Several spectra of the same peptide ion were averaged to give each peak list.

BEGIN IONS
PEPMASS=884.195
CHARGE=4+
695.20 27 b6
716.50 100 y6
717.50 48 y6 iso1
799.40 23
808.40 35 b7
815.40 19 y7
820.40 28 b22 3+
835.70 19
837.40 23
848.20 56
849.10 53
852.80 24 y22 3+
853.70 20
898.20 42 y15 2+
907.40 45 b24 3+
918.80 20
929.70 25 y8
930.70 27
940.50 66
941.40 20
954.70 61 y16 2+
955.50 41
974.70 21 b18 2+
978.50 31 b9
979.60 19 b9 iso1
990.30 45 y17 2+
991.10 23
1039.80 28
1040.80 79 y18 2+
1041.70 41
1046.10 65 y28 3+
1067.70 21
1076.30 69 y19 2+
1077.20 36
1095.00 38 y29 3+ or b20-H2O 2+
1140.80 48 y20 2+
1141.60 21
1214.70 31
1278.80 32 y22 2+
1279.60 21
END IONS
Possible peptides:
#1 HNFPQAIAVEM[+15.9949]EATAIAHVC[+57.0215]HNFNVPFVVVR (high)
PTMs: oxidation on M11 and carbamidomethylation on C20; Calculated mass: 3532.7496 Da; Backbone bonds with an ion: 15 of 30

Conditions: The biological material was derived from Escherichia coli. Precursor fragmentation: CID. Low-resolution MS/MS; allow 0.5 m/z on fragment masses.